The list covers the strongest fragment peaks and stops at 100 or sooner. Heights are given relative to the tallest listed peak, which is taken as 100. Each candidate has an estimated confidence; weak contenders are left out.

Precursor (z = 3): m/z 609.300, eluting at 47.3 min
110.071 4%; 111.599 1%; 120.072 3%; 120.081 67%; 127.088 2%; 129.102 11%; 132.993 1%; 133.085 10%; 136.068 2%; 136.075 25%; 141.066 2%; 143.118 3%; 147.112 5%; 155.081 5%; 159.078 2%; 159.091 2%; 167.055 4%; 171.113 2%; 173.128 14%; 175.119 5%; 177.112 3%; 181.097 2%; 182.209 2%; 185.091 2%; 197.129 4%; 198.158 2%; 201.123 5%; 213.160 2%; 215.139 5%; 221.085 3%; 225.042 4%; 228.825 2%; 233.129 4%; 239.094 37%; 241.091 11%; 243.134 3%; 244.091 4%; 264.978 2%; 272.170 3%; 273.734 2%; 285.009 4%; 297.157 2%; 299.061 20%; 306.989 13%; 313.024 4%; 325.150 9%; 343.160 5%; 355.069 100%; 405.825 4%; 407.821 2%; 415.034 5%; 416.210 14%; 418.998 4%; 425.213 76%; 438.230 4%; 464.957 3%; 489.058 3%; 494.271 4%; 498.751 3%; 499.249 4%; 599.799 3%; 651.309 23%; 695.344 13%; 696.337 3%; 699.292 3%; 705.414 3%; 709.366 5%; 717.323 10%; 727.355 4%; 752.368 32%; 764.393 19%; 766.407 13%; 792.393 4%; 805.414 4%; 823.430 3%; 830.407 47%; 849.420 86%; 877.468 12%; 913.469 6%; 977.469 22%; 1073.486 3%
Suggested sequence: KGPM[+15.9949]ETGLFPGSNATFR
Conf.: very likely
Alternatives: none
PTMs: oxidation on M4
Chemical formula: C80H124N22O25S
Intensity explained: 48%
Taxon: Homo sapiens
Stretches of unproven order: K1-G7, S12-N13, A14-F16
Peak labels:
- 175.119: y1
- 494.271: y4
- 695.344: y6
- 752.368: y7
- 849.420: y8
- 425.213: y8^2
- 498.751: y9^2
- 717.323: b7
- 830.407: b8
- 977.469: b9
- 416.210: y8-H2O^2
- 133.085: b3-H2O^2
- 766.407: b8-CH4SO
- 127.088: int GP-CO
- 141.066: int TG-H2O
- 143.118: int GL-CO
- 155.081: int GP
- 159.078: int TG
- 171.113: int GL
- 120.081: imm F
- 499.249: y9^2 M+1

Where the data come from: The analysed material came from Homo sapiens. Protease: trypsin. MS/MS fragmentation: HCD.